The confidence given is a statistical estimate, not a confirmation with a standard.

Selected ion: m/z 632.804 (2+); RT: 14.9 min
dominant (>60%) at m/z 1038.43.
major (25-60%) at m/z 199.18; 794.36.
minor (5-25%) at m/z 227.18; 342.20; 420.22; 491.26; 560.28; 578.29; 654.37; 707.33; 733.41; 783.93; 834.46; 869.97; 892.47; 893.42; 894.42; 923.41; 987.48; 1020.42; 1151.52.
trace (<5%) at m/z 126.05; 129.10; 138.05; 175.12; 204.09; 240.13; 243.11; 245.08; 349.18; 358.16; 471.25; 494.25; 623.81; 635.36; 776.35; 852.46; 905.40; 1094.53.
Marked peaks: [(175.12, "y1"), (199.18, "a2"), (227.18, "b2"), (245.08, "DE internal"), (342.20, "b3"), (349.18, "y3"), (358.16, "LDE internal"), (420.22, "y4"), (471.25, "b4"), (491.26, "y5"), (560.28, "y6-H2O"), (578.29, "y6"), (707.33, "y7"), (776.35, "y8-H2O"), (794.36, "y8"), (905.40, "y9-H2O"), (923.41, "y9"), (1020.42, "y10-H2O"), (1038.43, "y10"), (1151.52, "y11")]
Best candidate: LLDESESAASSR
Assignment confidence: 0.99
Lower-ranked matches: none
Theoretical neutral mass: 1263.5943 Da
Backbone bonds with an ion: 10 of 11
Protein match: Mesoderm induction early response protein 1 (MIER1, Q8N108)
Location: 363-374
Organism: Homo sapiens
Precursor neutral mass: 1263.593 Da
Order not fixed by the main ion series: none

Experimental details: Organism of origin: Homo sapiens. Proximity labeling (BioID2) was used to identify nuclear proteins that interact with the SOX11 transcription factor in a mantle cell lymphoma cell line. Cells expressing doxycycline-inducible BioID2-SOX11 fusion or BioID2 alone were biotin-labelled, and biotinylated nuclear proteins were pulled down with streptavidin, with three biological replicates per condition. Sample conditions: strain: JVM2; material: nuclear protein extract; genotype: BioID2-SOX11 fusion; treatment: doxycycline 0.1 ug/mL and biotin 50 uM; time: 24 h; extract: streptavidin pull-down of biotinylated proteins. Digestion of the proteins employed trypsin. Instrument and fragmentation method: Orbitrap Fusion Lumos, HCD.